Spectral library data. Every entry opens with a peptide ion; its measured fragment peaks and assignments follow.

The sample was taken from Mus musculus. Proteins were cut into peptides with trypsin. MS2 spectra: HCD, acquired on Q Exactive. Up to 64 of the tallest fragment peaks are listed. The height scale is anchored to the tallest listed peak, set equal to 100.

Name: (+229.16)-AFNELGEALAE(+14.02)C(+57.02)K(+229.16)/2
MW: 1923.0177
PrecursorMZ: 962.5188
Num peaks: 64
100.104 1
101.071 1
101.101 1
110.072 8
120.081 8 imm F
136.076 5
173.150 4
175.119 6
175.157 2
176.160 6
186.153 7
187.072 1 internal GE
188.160 9
227.103 1
229.167 4
230.171 100 cleaved tag
244.093 1 internal NE
248.181 2
258.109 1 internal GEA
271.104 3
273.213 24 a1
301.208 34 b1
313.244 1
315.259 1
359.249 1 y1-NH3
376.276 24 y1
420.282 9 a2
448.276 17 b2
458.283 1
465.304 1
473.330 3
489.361 1
517.297 2
522.277 3
534.322 5 a3
536.307 18 y2
562.320 17 b3
621.344 1
663.367 16 a4
679.365 14 y3
686.856 1
691.362 33 b4
720.424 2
735.434 2
750.403 18 y4
776.451 4 a5
804.447 10 b5
806.468 3
861.470 5 b6
863.486 8 y5
918.552 2
934.524 10 y6
954.007 3 parent-NH3++
990.509 14 b7
1001.506 3
1061.545 10 b8
1120.589 9 y8
1174.633 4 b9
1233.669 4 y9
1245.669 4 b10
1362.708 3 y10
1388.734 1 b11
1766.880 3
1768.894 3
Reliability: probable

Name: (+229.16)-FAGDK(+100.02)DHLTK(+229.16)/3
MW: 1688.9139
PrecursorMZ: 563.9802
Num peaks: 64
102.056 6
110.072 100 imm H
112.087 2
120.081 8 imm F
136.076 2
156.077 2
158.093 3
158.118 16
173.150 2
175.119 15
176.160 7
183.113 5
184.097 10
184.133 2
188.128 11
188.160 6
190.062 2
207.088 2
223.155 13 internal HL-CO
225.098 10 internal DH-CO
229.167 3
230.170 82 cleaved tag
236.067 5
248.181 5
251.151 10 internal HL
253.093 9 internal DH
331.219 5
349.242 2 a1
359.214 7
364.237 7 y4++
366.882 6
375.249 2
376.252 6
376.276 42 y1
377.237 11 b1
433.297 5
434.226 2
448.277 9 b2
458.779 6
459.312 2 y2-H2O
472.299 3
477.324 84 y2
486.758 10
487.261 13
500.756 2
505.297 3 b3
527.761 3
528.263 6
536.766 11
543.303 2
550.764 7 b7++
551.266 8 b7++ 13C
557.297 2
572.396 5 y3-H2O
590.407 36 y3
620.325 39 b4
637.351 16
667.899 5
727.467 5 y4
767.941 5
769.444 7
848.442 4 b5
863.446 9
963.462 23 b6
Reliability: probable

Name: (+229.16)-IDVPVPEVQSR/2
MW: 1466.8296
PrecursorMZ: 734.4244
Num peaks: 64
101.072 1 imm Q
102.056 3 imm E
110.072 11
112.087 3 imm R-NH3
115.087 4
116.071 3
120.081 7
136.076 3
158.093 8 y1-NH3
158.118 2
158.136 1
169.134 4 internal VP-CO
173.150 1
175.119 17 y1
176.160 4
186.153 3
188.160 6
197.129 4 internal VP
198.088 1
199.108 4 internal PE-CO
211.108 1
227.103 18 internal PE
228.135 3 internal VQ
230.171 82 cleaved tag
245.125 4 y2-NH3
248.181 2
288.203 1
315.260 16 a1
326.172 9 internal VPE
327.705 1
343.198 3
343.255 19 b1
345.197 2
376.276 15
386.296 3
390.210 1 y3
403.230 3
447.314 6
454.231 4 internal PEVQ
458.282 100 b2
489.279 16 y4
489.360 3
490.317 1
529.355 6 a3
557.350 21 b3
648.334 3
654.403 8 b4
655.346 2
656.841 1
698.347 4 y6-NH3
715.373 7 y6
725.477 2 a5
726.482 2
753.470 12 b5
895.478 1
911.495 22 y8
979.569 3 b7
1010.564 24 y9
1109.568 1
1125.588 4 y10
1126.593 7
1296.682 1
1310.712 5
1312.722 7
Reliability: secure

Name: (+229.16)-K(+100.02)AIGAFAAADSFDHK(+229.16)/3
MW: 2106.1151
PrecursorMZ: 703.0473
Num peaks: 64
102.055 3
103.055 6
110.072 26 imm H
115.087 5 internal AA-CO
120.081 100 imm F
136.076 3
143.082 6 internal AA
156.077 3
175.119 7
188.160 3
191.118 6 internal AF-CO
203.066 3 internal DS
207.113 4
219.113 9 internal AF
230.170 48 cleaved tag
248.166 3
253.093 5 internal DH
257.171 24 y2++
276.135 4 internal GAF
290.150 3 internal AFA
305.679 6 y3-H2O++
313.244 3
314.685 7 y3++
315.260 3
321.705 10 b3++
343.255 8
347.172 3 internal GAFA
350.216 36 b4++
358.215 3
374.214 3
376.276 54 y1
385.734 19 b5++
431.735 11 y5++
456.339 4
458.281 23 b1
459.268 4 b6++
459.770 5
489.248 4 y6++
494.788 3 b7++
495.289 3 b7++ 13C
495.326 3 y2-H2O
501.323 5 a2
513.336 63 y2
529.319 48 b2
529.355 4
600.310 8
614.409 3 a3
628.362 12 y3
642.403 18 b3
670.396 3
699.425 34 b4
707.353 3
742.467 9 a5
770.461 56 b5
776.436 4
836.401 8
862.463 8 y5
889.539 3 a6
917.532 9 b6
977.494 5 y6
988.567 8 b7
1048.528 6 y7
1059.604 3 b8
1119.561 3 y8
Reliability: probable